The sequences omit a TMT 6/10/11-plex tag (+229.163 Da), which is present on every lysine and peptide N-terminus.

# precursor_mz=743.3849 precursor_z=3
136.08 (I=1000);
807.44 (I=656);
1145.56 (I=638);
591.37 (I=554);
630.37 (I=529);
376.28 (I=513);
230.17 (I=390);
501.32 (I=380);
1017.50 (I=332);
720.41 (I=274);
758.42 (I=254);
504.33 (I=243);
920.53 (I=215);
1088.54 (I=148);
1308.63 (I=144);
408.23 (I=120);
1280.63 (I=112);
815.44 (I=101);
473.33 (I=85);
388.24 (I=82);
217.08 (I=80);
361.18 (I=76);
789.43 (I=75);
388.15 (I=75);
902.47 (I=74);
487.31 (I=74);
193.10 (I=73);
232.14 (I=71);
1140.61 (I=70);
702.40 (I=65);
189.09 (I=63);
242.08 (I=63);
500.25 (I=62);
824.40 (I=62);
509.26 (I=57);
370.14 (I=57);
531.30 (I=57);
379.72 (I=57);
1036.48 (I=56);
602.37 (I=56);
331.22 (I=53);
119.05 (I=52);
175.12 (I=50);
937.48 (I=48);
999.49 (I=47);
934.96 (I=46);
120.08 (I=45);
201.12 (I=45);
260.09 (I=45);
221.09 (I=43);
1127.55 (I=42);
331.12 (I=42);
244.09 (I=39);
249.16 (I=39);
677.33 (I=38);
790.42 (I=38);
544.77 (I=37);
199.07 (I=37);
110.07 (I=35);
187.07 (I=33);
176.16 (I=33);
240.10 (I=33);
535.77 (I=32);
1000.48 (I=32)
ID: TGIEQGSDAGYLSESQK
Confidence: almost certain, 99%
Not ruled out: -
Modified residues: only the fixed ones
Formula: C89[13C]8H156N22[15N]2O35
Precursor error: -2.0 ppm
Explained intensity: 87%
Bond coverage: 16 of 16
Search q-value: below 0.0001
Precursor neutral mass: 2227.133 Da
Residues whose order the peaks leave open: none
Fragment annotation:
376.28 → y1
504.33 → y2
591.37 → y3
720.41 → y4
807.44 → y5
920.53 → y6
1140.61 → y8
331.22 → b1
388.24 → b2
501.32 → b3
630.37 → b4
758.42 → b5
815.44 → b6
902.47 → b7
1017.50 → b8
1088.54 → b9
1145.56 → b10
1308.63 → b11
487.31 → y2-NH3
702.40 → y4-H2O
789.43 → y5-H2O
790.42 → y5-NH3
999.49 → b8-H2O
1000.48 → b8-NH3
1127.55 → b10-H2O
473.33 → a3
602.37 → a4
1280.63 → a11
187.07 → internal DA
189.09 → internal SE-CO
193.10 → internal GY-CO
199.07 → internal SE-H2O
201.12 → internal LS
217.08 → internal SE
221.09 → internal GY
242.08 → internal GSD-H2O
244.09 → internal DAG
260.09 → internal GSD
331.12 → internal GSDA
388.15 → internal QGSD
136.08 → imm. Y
230.17 → whole tag

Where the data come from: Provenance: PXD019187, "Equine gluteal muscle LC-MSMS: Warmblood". Sample origin: Equus caballus. Experimental condition: strain: Warmblood; material: gluteus medius muscle; mixed groups: myofibrillar myopathy and control horses in one TMT10 set; extract: RIPA buffer protein extract, tryptic peptides. The protein sample was treated with trypsin for digestion. The experiment used Q Exactive HF as its mass spectrometer.